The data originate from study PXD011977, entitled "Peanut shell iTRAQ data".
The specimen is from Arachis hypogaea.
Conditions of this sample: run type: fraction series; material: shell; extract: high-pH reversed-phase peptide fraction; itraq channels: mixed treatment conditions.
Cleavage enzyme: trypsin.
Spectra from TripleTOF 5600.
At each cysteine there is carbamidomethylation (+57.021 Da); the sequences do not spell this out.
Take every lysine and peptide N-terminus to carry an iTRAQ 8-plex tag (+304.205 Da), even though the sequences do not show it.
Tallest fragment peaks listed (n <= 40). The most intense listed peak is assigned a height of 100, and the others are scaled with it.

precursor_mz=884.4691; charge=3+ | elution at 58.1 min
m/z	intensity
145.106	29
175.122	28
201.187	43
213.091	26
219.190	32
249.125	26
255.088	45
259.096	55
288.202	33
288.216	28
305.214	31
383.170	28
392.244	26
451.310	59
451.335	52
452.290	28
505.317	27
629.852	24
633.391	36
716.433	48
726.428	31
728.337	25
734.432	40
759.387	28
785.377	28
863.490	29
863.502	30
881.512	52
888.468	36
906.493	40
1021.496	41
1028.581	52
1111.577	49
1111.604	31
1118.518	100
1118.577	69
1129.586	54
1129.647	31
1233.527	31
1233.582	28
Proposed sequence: SIQTFFTFAADPDFLENDIR
Confidence: 0.90
Modified residues: only the fixed ones; Chemical formula: C115[13C]7H179N28[15N]O37; Error: +23.8 ppm; Share of listed intensity explained: 33%; Bond coverage: 9 of 19; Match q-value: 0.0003; Neutral mass: 2650.385 Da; Residues whose order the peaks leave open: I2-Q3, T7-A10, D11-P12, D13-F14, L15-D18, I19-R20
Fragment ions: b5 at 881.512 | b6 at 1028.581 | b4-H2O at 716.433 | y8 at 1021.496 | b4 at 734.432 | y7-H2O at 888.468 | b3 at 633.391 | y2 at 288.202 | b7-H2O at 1111.604 | tag ion at 305.214 | b5-H2O at 863.490 | y6 at 759.387 | y10 at 1233.582 | b1 at 392.244